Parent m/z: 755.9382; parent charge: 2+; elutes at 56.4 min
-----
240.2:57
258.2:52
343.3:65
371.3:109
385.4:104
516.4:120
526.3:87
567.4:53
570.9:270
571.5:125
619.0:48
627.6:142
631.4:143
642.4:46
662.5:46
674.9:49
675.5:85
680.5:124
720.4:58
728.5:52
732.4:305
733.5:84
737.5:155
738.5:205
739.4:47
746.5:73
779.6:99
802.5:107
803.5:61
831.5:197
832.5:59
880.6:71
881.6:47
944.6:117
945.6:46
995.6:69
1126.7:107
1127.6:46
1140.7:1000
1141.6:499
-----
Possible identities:
- GSLLPVLVTDMPLR - 0.99
Matched intensity: 77%
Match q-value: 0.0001
From protein: Phosphate acetyltransferase (CHLRE_09g396650v5, A8IZZ9)
Protein positions: 385-398
Precursor neutral mass: 1509.862 Da
Residues whose order the peaks leave open: G1-L3, P5-V6, P12-R14
Ion assignments:
* 240.2 = b3-18
* 258.2 = b3
* 343.3 = a4
* 371.3 = b4
* 385.4 = y3
* 516.4 = y4
* 567.4 = b6
* 570.9 = y10(2+)
* 627.6 = y11(2+)
* 631.4 = y5
* 662.5 = b7-18
* 680.5 = b7
* 732.4 = y6
* 733.5 = y6+i
* 779.6 = b8
* 831.5 = y7
* 832.5 = y7+i
* 880.6 = b9
* 881.6 = b9+i
* 944.6 = y8
* 945.6 = y8+i
* 995.6 = b10
* 1126.7 = b11
* 1127.6 = b11+i
* 1140.7 = y10
* 1141.6 = y10+i

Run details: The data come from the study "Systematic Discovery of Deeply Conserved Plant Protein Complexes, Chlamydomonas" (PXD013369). The origin of the sample is Chlamydomonas reinhardtii. Conditions of this sample: run type: fraction series; material: whole cells; fraction: 50. The sample was digested using trypsin. Frag. method: CID. The fragment scans are low resolution (about ±0.5 m/z).